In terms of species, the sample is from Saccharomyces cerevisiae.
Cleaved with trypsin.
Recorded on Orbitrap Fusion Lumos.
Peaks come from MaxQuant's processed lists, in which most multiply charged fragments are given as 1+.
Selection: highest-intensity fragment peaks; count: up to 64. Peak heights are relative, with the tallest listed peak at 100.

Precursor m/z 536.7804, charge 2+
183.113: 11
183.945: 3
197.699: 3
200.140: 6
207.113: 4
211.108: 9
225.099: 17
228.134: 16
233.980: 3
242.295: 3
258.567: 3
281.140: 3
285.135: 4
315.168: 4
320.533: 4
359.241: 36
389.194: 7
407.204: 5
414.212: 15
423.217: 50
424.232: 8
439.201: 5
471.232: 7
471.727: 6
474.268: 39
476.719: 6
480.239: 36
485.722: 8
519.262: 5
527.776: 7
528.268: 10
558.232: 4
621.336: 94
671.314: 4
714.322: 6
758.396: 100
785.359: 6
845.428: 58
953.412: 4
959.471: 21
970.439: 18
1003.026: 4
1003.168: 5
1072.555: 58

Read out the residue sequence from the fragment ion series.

Since the precursor at m/z 536.7804 has charge 2+, its neutral mass is 1071.546 Da.

Reading the y ions from the C-terminus, with water plus a proton (19.018) as the start:
y? 359.241: +340.223 = a stretch that the mass alone does not identify
y? 474.268: +115.027 = D
y? 621.336: +147.068 = F
y? 758.396: +137.060 = H
y? 845.428: +87.032 = S
y? 959.471: +114.043 = N
Step from the last y ion to MH+: 113.08 = L/I

From the N-terminus, the b series, with one proton (1.007) as its origin:
b2 228.134: +227.127 = a gap (could be A + R, or L/I + N, or Q + V, in either order)
b3 315.168: +87.034 = S
b? 714.322: +399.154 = a stretch that the mass alone does not identify
b? 785.359: +71.037 = A
Final b -> MH+ less water: 269.18 = a gap (could be L/I + R, in either order)

Partial sequence: LNSHFDA<gap 269.18>. Any L could be I.

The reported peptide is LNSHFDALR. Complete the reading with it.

LR accounts for the 269.18 gap (calc. 269.185).
Calculated mass 1071.546 Da; observed 1071.546 Da.

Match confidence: firm, 99%
Annotated peaks: 359.241 = y(3), 474.268 = y(4), 621.336 = y(5), 758.396 = y(6), 845.428 = y(7), 423.217 = y(7)++, 959.471 = y(8), 480.239 = y(8)++, 228.134 = b(2), 315.168 = b(3), 714.322 = b(6), 785.359 = b(7), 414.212 = y(7)-H2O++, 471.232 = y(8)-H2O++, 471.727 = y(8)-NH3++, 211.108 = b(2)-NH3, 200.140 = a(2), 527.776 = precursor-H2O++, 528.268 = precursor-NH3++, 1072.555 = precursor, 225.099 = int. SH, 285.135 = int. HF